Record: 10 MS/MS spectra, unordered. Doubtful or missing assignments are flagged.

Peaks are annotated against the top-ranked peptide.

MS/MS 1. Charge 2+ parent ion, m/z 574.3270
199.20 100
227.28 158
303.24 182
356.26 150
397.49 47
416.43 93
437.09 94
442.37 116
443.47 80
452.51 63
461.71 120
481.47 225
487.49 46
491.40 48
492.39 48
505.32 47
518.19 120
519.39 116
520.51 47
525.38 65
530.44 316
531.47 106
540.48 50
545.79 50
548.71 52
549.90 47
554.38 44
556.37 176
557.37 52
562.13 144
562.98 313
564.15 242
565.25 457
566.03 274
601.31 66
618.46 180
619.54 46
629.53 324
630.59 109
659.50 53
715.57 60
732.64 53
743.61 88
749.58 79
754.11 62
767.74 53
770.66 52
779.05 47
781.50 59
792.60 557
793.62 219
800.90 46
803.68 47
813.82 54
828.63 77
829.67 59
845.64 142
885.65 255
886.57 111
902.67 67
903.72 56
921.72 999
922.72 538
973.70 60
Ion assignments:
m/z 303.24: y3
m/z 416.43: y4
m/z 530.44: y5
m/z 629.53: y6
m/z 792.60: y7
m/z 921.72: y8
m/z 518.19: y9++
m/z 227.28: b2
m/z 356.26: b3
m/z 519.39: b4
m/z 618.46: b5
m/z 732.64: b6
m/z 845.64: b7
m/z 902.67: b8
m/z 973.70: b9
m/z 715.57: b6-NH3
m/z 828.63: b7-NH3
m/z 885.65: b8-NH3
m/z 199.20: a2
m/z 491.40: a4
m/z 565.25: prec-H2O++
m/z 520.51: b4 iso1
m/z 531.47: y5 iso1
m/z 619.54: b5 iso1
m/z 630.59: y6 iso1
m/z 793.62: y7 iso1
m/z 886.57: b8-NH3 iso1
m/z 922.72: y8 iso1
Ranked matches:
1. LLEYVNIGAR: near certain, 99%
Mods: none; Explained intensity: 64%; Bonds covered: 9 of 9

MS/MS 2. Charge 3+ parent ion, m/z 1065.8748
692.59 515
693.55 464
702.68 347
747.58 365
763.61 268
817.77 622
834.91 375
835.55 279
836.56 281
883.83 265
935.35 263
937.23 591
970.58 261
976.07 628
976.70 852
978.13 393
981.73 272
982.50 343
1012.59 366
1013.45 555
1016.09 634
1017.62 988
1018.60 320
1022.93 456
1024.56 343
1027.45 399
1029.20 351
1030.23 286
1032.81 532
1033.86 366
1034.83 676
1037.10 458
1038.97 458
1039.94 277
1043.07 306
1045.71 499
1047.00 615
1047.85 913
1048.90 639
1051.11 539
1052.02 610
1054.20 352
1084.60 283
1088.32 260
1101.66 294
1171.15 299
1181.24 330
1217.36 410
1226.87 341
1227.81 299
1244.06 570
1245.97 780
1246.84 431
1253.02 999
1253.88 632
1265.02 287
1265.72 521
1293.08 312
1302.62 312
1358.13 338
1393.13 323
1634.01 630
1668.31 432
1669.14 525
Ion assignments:
m/z 692.59: y6
m/z 763.61: y7
m/z 834.91: y16++
m/z 883.83: y17++
m/z 976.07: y19++
m/z 1032.81: y20++
m/z 1037.10: y31+++
m/z 935.35: b20++
m/z 1029.20: b22++
m/z 1217.36: b25++
Ranked matches:
1. SSAPHPPAATTNIPSVPAATTSM(+15.99)QTAPLTSFK: very likely, 90%
Mods: oxidation on M23; Explained intensity: 14%; Bonds covered: 9 of 31

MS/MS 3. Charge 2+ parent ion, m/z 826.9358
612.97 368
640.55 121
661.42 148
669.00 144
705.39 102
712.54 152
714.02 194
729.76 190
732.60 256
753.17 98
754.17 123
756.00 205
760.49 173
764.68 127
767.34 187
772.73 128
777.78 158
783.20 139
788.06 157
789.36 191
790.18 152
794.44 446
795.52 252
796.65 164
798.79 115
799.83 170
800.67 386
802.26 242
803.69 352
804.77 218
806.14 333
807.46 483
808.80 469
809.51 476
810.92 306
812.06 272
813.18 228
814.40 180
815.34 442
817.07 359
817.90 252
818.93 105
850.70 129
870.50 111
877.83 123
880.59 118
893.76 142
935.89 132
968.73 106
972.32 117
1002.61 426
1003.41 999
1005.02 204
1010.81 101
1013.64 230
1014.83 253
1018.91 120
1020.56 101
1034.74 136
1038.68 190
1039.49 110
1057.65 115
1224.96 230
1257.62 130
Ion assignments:
m/z 661.42: y6
m/z 732.60: y7
m/z 803.69: y8
m/z 1013.64: y10
m/z 1224.96: y12
m/z 612.97: y12++
m/z 640.55: b6
m/z 850.70: b8
m/z 804.77: y8 iso1
Ranked matches:
1. LISDPNPIAANSSTPR: very likely, 90%
Mods: none; Explained intensity: 15%; Bonds covered: 5 of 15

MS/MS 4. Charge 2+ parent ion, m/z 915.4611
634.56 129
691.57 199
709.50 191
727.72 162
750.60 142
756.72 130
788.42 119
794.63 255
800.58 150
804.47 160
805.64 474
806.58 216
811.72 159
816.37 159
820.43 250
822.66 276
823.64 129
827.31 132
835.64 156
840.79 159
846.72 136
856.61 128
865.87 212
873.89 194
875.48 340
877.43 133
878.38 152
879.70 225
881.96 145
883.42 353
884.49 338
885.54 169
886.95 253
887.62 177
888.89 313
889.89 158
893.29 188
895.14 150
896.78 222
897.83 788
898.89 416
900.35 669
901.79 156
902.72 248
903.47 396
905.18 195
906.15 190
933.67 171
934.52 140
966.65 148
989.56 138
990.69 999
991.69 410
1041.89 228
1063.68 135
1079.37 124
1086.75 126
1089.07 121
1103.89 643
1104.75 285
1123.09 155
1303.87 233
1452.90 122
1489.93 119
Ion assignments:
m/z 634.56: y5
m/z 805.64: y7
m/z 933.67: y8
m/z 990.69: y9
m/z 1103.89: y10
m/z 1303.87: y12
m/z 1489.93: y14
m/z 840.79: b9
m/z 1086.75: y10-NH3
m/z 709.50: b8-H2O
m/z 822.66: b9-H2O
m/z 879.70: b10-H2O
m/z 1452.90: b16-NH3
m/z 806.58: y7 iso1
m/z 823.64: b9-H2O iso1
m/z 991.69: y9 iso1
m/z 1104.75: y10 iso1
Ranked matches:
1. GPSVADTVIGQGNTTAWR: near certain, 99%
Mods: none; Explained intensity: 33%; Bonds covered: 7 of 17

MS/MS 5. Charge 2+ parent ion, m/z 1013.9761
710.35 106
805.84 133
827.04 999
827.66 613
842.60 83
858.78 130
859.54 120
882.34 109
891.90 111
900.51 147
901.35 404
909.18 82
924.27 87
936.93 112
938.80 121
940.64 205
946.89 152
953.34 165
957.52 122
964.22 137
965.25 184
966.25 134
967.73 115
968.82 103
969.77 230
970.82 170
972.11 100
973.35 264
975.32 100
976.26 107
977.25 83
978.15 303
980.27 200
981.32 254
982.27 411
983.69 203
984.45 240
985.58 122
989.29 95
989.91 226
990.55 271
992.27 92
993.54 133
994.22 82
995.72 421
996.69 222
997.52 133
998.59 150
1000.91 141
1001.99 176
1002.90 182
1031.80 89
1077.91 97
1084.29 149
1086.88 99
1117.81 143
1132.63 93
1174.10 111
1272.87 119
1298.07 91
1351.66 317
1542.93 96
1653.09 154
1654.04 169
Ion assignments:
m/z 957.52: y9
m/z 827.04: y16++
m/z 900.51: y17++
Ranked matches:
1. LNM(+15.99)PPGEGEEEELTPAAAR: very likely, 90%
Mods: oxidation on M3; Explained intensity: 11%; Bonds covered: 3 of 18; Species: Selaginella moellendorffii

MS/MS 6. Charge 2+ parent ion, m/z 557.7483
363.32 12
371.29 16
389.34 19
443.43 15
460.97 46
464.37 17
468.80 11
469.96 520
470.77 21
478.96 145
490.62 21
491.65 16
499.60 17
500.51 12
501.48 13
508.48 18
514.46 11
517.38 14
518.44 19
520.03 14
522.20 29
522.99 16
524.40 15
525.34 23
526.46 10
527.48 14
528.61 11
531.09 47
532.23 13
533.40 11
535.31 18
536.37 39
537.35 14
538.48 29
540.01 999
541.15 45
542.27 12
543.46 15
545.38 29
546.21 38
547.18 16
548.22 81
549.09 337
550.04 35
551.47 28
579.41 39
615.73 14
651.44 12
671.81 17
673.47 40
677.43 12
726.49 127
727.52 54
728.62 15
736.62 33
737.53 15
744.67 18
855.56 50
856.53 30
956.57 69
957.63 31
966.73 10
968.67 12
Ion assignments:
m/z 579.41: y5
m/z 726.49: y6
m/z 855.56: y7
m/z 956.57: y8
m/z 478.96: y8++
m/z 536.37: b5
m/z 469.96: y8-H2O++
m/z 549.09: prec-H2O++
m/z 537.35: b5 iso1
m/z 727.52: y6 iso1
m/z 856.53: y7 iso1
m/z 957.63: y8 iso1
Ranked matches:
1. ASTEFDTTDK: near certain, 99%
Mods: none; Explained intensity: 42%; Bonds covered: 4 of 9

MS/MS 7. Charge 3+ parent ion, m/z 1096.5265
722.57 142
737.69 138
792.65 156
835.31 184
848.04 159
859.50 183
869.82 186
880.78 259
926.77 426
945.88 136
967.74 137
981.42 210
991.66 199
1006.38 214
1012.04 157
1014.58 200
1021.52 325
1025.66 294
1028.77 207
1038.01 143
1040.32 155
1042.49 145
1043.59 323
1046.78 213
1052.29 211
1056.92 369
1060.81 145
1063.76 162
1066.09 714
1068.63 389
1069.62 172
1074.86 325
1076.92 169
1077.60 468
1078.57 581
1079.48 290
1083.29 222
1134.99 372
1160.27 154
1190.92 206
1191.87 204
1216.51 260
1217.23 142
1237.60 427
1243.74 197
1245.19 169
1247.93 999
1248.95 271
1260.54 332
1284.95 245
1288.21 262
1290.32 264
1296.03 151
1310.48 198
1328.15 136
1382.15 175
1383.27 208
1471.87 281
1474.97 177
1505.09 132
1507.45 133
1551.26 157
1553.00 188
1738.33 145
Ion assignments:
m/z 722.57: y6
m/z 880.78: y8
m/z 1043.59: y9
m/z 1190.92: y10
m/z 1247.93: y11
m/z 1551.26: y14
m/z 1042.49: y19++
m/z 792.65: b7
m/z 991.66: b10
m/z 1553.00: b15
m/z 869.82: b17++
m/z 1025.66: y9-H2O
Ranked matches:
1. EFMEALAAGADVSM(+15.99)IGQFGVGFYSAYLVAEK: likely, 65%
2. EFM(+15.99)EALAAGADVSMIGQFGVGFYSAYLVAEK: long shot, 20%
These differ only in where the modification sits.

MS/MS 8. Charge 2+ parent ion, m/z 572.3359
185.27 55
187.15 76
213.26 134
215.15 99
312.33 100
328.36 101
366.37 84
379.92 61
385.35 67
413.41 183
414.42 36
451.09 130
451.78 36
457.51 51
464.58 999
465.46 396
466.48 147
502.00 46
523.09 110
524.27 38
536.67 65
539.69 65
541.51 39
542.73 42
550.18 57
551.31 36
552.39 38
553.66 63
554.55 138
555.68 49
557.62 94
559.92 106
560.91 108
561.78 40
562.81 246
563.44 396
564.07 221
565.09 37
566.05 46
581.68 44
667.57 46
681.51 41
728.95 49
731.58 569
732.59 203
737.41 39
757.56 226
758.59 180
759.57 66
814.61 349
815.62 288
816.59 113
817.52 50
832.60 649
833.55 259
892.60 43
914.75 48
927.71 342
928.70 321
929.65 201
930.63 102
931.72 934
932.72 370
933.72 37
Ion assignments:
m/z 731.58: y7
m/z 366.37: y7++
m/z 832.60: y8
m/z 931.72: y9
m/z 523.09: y10++
m/z 213.26: b2
m/z 312.33: b3
m/z 413.41: b4
m/z 187.15: y2-NH3
m/z 185.27: a2
m/z 385.35: a4
m/z 563.44: prec-H2O++
m/z 732.59: y7 iso1
m/z 833.55: y8 iso1
m/z 932.72: y9 iso1
Ranked matches:
1. VLVTPTTDLGK: very likely, 90%
Mods: none; Explained intensity: 40%; Bonds covered: 4 of 10

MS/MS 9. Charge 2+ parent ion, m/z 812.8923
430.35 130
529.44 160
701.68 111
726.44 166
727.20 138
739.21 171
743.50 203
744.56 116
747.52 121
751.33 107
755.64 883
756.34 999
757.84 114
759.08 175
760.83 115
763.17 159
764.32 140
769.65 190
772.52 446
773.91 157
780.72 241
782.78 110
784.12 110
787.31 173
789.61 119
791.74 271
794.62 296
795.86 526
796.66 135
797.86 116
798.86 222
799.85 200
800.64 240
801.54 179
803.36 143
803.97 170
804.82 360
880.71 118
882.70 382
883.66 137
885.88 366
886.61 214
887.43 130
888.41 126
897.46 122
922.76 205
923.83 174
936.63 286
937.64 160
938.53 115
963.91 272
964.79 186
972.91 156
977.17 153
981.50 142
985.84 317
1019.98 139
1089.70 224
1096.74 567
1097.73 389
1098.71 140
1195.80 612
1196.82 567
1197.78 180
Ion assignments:
m/z 882.70: y7
m/z 981.50: y8
m/z 1096.74: y9
m/z 1195.80: y10
m/z 755.64: y13++
m/z 430.35: b4
m/z 529.44: b5
m/z 743.50: b7
m/z 726.44: b7-NH3
m/z 1089.70: b10-H2O
m/z 803.97: prec-H2O++
m/z 744.56: b7 iso1
m/z 883.66: y7 iso1
m/z 1097.73: y9 iso1
m/z 1196.82: y10 iso1
Ranked matches:
1. DSNIVDVNSYEELK: very likely, 90%
Mods: none; Explained intensity: 32%; Bonds covered: 5 of 13

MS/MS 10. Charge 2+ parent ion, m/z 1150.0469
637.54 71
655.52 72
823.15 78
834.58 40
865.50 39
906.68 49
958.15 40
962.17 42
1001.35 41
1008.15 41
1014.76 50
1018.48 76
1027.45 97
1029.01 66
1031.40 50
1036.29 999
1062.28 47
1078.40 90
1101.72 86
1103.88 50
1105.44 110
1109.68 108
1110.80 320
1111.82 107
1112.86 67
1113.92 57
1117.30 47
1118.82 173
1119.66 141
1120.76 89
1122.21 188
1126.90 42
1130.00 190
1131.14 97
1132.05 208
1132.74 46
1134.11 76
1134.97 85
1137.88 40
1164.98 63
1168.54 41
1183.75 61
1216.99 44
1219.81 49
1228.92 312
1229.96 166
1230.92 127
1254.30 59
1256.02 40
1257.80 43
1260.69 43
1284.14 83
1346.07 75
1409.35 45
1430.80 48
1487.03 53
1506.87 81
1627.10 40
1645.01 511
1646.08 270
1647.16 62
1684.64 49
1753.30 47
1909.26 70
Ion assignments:
m/z 834.58: y8
m/z 1645.01: y16
m/z 823.15: y16++
m/z 1036.29: y20++
m/z 655.52: b6
m/z 1031.40: y10-NH3
m/z 1646.08: y16 iso1
Ranked matches:
1. EVPESLPSDEAPVDSTVGVEDK: very likely, 90%
Mods: none; Explained intensity: 30%; Bonds covered: 3 of 21; Species: Selaginella moellendorffii

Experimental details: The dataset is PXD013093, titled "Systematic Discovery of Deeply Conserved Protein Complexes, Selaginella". Organism(s): Selaginella moellendorffii. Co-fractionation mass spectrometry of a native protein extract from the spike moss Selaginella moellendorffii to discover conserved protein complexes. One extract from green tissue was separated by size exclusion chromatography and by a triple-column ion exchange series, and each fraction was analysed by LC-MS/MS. Enzyme used for proteolysis: trypsin. Spectra from Orbitrap Fusion Lumos. Fragment tolerance: 0.5 m/z.